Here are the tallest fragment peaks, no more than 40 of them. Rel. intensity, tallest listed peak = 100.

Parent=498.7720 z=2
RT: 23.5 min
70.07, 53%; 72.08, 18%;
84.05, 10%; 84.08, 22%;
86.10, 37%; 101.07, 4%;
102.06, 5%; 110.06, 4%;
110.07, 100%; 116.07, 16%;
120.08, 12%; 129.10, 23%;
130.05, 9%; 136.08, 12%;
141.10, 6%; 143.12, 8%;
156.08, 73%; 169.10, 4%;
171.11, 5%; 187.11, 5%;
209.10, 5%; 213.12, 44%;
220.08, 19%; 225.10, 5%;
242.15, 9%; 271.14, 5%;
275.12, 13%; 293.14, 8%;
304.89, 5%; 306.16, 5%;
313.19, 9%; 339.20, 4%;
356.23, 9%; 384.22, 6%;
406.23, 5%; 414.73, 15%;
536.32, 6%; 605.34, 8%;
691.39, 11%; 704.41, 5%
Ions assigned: 156.08 is y_1 +H | 293.14 is y_2 +H | 691.39 is y_6 | 414.73 is y_7 2+ +H | 169.10 is b_2 +PA | 306.16 is b_3 +H | 605.34 is b_6 +SVL | 704.41 is b_7 +V | 275.12 is y_2-H2O | 141.10 is a_2 | 187.11 is int SV | 209.10 is int AH | 225.10 is int HS | 70.07 is imm P | 72.08 is imm V | 86.10 is imm L/I | 110.07 is imm H
Sequence: PAHSVLVHH
Estimated confidence: 99%
Modified residues: none; Backbone bonds with an ion: 5 of 8; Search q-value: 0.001; Source protein: Uncharacterized protein (HERILL_LOCUS7551, A0A7R8URD4); Organism: Hermetia illucens; Precursor neutral mass: 995.529 Da

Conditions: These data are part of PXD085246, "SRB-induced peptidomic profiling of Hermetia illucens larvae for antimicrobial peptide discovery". The sample was sourced from Hermetia illucens. Recorded for this sample: material: whole larvae; time: fifth-instar larvae, 24 h after challenge; treatment: untreated control; extract: 8 M urea lysate, ultrafiltration filtrate (peptides). Which protease was used? None; the peptides were measured undigested. Run on Q Exactive HF-X, fragmented with HCD.